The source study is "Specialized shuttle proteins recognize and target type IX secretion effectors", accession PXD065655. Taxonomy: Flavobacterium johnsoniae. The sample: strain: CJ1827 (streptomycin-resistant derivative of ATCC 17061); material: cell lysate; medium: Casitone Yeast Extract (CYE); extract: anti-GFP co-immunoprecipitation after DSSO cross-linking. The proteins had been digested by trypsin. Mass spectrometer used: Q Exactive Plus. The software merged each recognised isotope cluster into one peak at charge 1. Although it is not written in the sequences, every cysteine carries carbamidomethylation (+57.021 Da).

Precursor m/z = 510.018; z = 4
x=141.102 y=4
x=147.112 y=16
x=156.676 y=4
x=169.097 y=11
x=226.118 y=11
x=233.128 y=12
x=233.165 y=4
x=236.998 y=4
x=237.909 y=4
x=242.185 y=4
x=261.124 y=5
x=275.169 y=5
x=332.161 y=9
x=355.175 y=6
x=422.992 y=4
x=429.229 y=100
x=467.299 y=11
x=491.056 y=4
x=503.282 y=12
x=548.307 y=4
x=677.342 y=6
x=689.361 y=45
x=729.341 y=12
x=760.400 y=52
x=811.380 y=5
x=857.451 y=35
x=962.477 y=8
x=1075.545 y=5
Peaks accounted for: y1 (147.112); y3 (275.169); y5 (503.282); y6 (689.361); y7 (760.400); y8 (857.451); y8^2 (429.229); PA-CO internal (141.102); PA internal (169.097); YP-CO internal (233.128); IK internal (242.185); YP internal (261.124); AYP internal (332.161); PAW internal (355.175)
Proposed peptide: GIEQNIKYAYPAWVEGAK (fairly high, 90%)
Modified residues: none
Molecular formula: C95H141N23O27
Calculated mass: 2036.0367 Da
Intensity explained: 79%
Precursor neutral mass: 2036.043 Da
Termini: one end was not made by the enzyme
Residues whose order the peaks leave open: G1-Y10, V14-E15, G16-A17